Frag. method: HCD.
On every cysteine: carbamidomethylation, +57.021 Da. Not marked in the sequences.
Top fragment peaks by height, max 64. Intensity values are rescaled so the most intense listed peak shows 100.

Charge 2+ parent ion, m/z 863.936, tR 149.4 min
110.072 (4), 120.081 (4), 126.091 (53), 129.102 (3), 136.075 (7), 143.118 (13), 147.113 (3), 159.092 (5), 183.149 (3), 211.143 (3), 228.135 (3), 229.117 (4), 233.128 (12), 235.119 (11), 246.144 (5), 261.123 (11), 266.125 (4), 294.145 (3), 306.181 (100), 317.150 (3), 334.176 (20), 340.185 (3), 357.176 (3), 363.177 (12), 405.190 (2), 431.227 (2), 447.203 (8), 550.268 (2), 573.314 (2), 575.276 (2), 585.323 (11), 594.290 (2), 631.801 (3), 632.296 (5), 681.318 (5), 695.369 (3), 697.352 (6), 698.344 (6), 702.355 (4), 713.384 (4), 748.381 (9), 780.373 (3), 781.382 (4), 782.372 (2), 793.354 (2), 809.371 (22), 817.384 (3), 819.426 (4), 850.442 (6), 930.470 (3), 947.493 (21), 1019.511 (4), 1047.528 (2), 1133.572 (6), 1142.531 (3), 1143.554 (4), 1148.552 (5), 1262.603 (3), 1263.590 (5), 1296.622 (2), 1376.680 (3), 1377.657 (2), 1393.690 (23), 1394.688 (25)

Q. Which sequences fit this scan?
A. [Acetyl]-KYPYWPHQPIENL
Posterior probability: 95%
Alternative assignments: K[Acetyl]YPYWPHQPIENL (5%)

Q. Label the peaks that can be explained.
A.
a2	306.181
y11 iso1	1394.688
y11	1393.690
int(PYWPHQ)	809.371
y8	947.493
b2	334.176
a1	143.118
int(PHQ)	363.177
int(YP-CO)	233.128
y5	585.323
int(PH)	235.119
int(YP)	261.123
int(PYW)	447.203
Y immonium	136.075
y11(2+)	697.352
y9	1133.572
y7	850.442
W immonium	159.092
y2	246.144
int(PYWPH)	681.318
y2-NH3	229.117
y6	713.384
int(HQ)	266.125
int(PHQPIE)	702.355
H immonium	110.072
b5	780.373
y3-H2O	357.176
y2-H2O	228.135
int(PIE)	340.185
y11-NH3	1376.680
y8-NH3	930.470
int(PI-CO)	183.149
b2-NH3	317.150
b8	1142.531
int(PI)	211.143
y6-H2O	695.369
b3	431.227
b4	594.290
int(PHQPI)	573.314
y10	1296.622

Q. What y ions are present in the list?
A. y2, y5, y6, y7, y8, y9, y10 and y11.

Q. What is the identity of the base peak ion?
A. For m/z 306.181, the assignment is a2: the first 2 residues (KY), charge 1+, minus CO.

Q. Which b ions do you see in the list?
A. b2, b3, b4, b5 and b8.